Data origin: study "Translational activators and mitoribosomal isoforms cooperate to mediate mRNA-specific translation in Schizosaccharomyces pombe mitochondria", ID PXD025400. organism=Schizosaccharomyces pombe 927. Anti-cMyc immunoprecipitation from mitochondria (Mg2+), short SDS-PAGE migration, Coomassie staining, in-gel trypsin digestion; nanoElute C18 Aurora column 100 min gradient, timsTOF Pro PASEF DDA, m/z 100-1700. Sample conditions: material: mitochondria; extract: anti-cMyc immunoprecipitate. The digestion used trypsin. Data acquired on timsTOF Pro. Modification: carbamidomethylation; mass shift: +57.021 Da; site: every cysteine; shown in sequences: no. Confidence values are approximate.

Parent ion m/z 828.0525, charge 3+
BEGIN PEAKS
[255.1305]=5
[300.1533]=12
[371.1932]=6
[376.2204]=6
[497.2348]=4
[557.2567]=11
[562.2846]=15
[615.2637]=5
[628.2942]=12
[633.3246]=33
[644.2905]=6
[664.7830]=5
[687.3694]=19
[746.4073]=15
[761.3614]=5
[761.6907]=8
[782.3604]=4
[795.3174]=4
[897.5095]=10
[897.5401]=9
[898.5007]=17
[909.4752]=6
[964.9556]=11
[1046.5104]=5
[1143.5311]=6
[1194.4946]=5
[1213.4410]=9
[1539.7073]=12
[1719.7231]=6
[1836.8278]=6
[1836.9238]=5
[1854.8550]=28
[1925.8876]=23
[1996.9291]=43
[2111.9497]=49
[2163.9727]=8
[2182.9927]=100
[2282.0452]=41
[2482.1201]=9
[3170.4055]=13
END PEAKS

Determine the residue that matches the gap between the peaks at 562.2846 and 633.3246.
Spacing 71.0400 -> alanine (A), residue mass 71.0371.

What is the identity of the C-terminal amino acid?
Lysine [K].

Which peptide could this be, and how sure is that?
AEVADAASEVHSEYNYLAADTGAK, 0.99

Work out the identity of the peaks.
y21 (2182.9927), y20 (2111.9497), y19 (1996.9291), y22 (2282.0452), y7 (633.3246), y17 (1854.8550), y18 (1925.8876), y8 (746.4073), y6 (562.2846), b3 (300.1533), y14 (1539.7073), b7 (628.2942), b6 (557.2567), b16-NH3 (1719.7231), y4 (376.2204), y17-H2O (1836.8278), y9 (909.4752), b4 (371.1932), y14-H2O^2+ (761.3614)

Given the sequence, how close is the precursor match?
The expected m/z is 828.0505, making the error +2.5 ppm.

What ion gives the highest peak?
The annotation at m/z 2182.9927 is y21, which stands for the last 21 residues (ADAASEVHSEYNYLAADTGAK), charge 1+.

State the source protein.
Aconitase-ribosomal protein bL21m fusion protein (aco2, Q9P7D4), residues 319 to 342.